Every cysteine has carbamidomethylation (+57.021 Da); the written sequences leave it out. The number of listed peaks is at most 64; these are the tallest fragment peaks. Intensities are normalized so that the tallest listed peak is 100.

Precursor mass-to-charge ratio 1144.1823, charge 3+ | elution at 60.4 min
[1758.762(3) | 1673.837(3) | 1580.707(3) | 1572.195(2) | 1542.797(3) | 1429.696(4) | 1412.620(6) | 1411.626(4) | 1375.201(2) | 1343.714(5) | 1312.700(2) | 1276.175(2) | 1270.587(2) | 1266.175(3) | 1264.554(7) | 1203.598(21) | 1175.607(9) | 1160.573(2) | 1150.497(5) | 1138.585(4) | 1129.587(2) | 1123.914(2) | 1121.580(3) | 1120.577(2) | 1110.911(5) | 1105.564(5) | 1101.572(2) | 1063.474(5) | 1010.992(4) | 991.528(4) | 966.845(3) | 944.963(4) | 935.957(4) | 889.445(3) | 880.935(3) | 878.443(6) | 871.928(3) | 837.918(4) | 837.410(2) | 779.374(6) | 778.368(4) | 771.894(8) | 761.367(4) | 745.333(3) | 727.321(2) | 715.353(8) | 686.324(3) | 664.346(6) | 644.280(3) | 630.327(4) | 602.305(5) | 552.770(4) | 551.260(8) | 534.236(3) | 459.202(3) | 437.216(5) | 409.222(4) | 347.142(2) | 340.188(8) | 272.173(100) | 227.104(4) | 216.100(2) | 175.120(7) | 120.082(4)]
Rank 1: SSFHYRPQTVPELMSQMFNSGNMMTAADPR (prob. 99%)
Mods: none
Calculated mass: 3429.5363 Da
Precursor error: -3.3 ppm
Share of listed intensity explained: 69%
Backbone bonds with an ion: 17 of 29
Protein: Tubulin beta chain (LOC113508948, A0A7E5X5Y1)
Protein positions: 277-306
Observed mass: 3429.525 Da
Matched peaks:
- 120.08: imm(F)
- 175.12: y1
- 216.10: internal SQ
- 227.10: internal PE
- 272.17: y2
- 340.19: internal PEL
- 347.14: internal MSQ
- 459.20: b4
- 552.77: b9++
- 602.31: b10++
- 630.33: y6
- 686.32: internal PELMSQ
- 715.35: b12++
- 761.37: y7
- 771.89: b13++
- 778.37: b6
- 837.41: b14++
- 871.93: b15-H2O++
- 880.94: b15++
- 935.96: b16-H2O++
- 944.96: b16++
- 1063.47: y10
- 1150.50: y11
- 1175.61: a10
- 1203.60: b10
- 1264.55: y12
- 1411.63: y13
- 1412.62: y13 13C
- 1429.70: b12
- 1542.80: b13
- 1673.84: b14

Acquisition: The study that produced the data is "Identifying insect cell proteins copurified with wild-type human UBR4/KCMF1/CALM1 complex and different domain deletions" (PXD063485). The origin of the sample is Trichoplusia ni. The peptides result from digestion with trypsin. Which instrument and fragmentation? Orbitrap Exploris 480 and HCD.